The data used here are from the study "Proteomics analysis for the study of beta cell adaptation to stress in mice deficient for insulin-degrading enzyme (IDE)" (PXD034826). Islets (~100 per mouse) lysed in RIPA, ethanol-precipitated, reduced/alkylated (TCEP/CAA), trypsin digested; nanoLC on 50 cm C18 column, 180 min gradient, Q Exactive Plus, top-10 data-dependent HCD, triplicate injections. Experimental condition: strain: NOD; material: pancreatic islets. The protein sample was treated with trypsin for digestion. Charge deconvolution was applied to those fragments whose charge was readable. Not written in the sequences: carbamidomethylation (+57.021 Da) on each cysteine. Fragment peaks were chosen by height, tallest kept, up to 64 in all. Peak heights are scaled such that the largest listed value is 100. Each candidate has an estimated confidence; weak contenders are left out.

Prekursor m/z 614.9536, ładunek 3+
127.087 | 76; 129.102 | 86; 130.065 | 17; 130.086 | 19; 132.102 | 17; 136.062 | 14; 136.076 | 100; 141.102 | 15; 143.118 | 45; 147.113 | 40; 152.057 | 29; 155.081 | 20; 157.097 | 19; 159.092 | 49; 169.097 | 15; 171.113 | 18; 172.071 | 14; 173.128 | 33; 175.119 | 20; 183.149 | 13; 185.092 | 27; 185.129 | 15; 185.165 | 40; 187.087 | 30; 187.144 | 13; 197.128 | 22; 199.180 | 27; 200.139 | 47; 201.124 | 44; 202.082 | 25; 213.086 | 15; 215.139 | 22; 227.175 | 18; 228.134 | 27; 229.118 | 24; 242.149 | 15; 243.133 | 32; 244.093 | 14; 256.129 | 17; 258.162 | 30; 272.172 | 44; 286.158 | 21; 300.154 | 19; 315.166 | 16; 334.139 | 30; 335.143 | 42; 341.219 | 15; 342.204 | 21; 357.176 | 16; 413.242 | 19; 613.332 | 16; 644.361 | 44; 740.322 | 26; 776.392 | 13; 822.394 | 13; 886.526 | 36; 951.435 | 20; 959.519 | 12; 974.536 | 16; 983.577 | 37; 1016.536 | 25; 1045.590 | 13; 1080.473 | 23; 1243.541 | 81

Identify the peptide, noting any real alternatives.
VWNSIYEEN[+0.9840]CFKPR [high]

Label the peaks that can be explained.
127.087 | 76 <?>; 129.102 | 86 <?>; 130.065 | 17 <?>; 130.086 | 19 <?>; 132.102 | 17 <?>; 136.062 | 14 <?>; 136.076 | 100 <imm(Y)>; 141.102 | 15 <?>; 143.118 | 45 <?>; 147.113 | 40 <?>; 152.057 | 29 <?>; 155.081 | 20 <?>; 157.097 | 19 <?>; 159.092 | 49 <imm(W)>; 169.097 | 15 <?>; 171.113 | 18 <?>; 172.071 | 14 <?>; 173.128 | 33 <?>; 175.119 | 20 <y1+>; 183.149 | 13 <?>; 185.092 | 27 <?>; 185.129 | 15 <?>; 185.165 | 40 <?>; 187.087 | 30 <?>; 187.144 | 13 <?>; 197.128 | 22 <?>; 199.180 | 27 <?>; 200.139 | 47 <?>; 201.124 | 44 <?>; 202.082 | 25 <?>; 213.086 | 15 <?>; 215.139 | 22 <?>; 227.175 | 18 <?>; 228.134 | 27 <?>; 229.118 | 24 <?>; 242.149 | 15 <?>; 243.133 | 32 <?>; 244.093 | 14 <?>; 256.129 | 17 <?>; 258.162 | 30 <a2+>; 272.172 | 44 <y2+>; 286.158 | 21 <b2+>; 300.154 | 19 <?>; 315.166 | 16 <int NSI>; 334.139 | 30 <?>; 335.143 | 42 <?>; 341.219 | 15 <?>; 342.204 | 21 <?>; 357.176 | 16 <?>; 413.242 | 19 <?>; 613.332 | 16 <?>; 644.361 | 44 <?>; 740.322 | 26 <?>; 776.392 | 13 <?>; 822.394 | 13 <y6+>; 886.526 | 36 <?>; 951.435 | 20 <y7+>; 959.519 | 12 <?>; 974.536 | 16 <?>; 983.577 | 37 <?>; 1016.536 | 25 <?>; 1045.590 | 13 <?>; 1080.473 | 23 <y8+>; 1243.541 | 81 <y9+>

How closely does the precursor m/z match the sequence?
theoretical_mz=614.9542; error=-0.9 ppm.

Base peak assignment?
The peak at m/z 136.076 comes from imm(Y), that is, the immonium ion of tyrosine.

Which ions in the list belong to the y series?
y1, y2, y6, y7, y8 and y9.

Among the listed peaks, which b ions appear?
b2.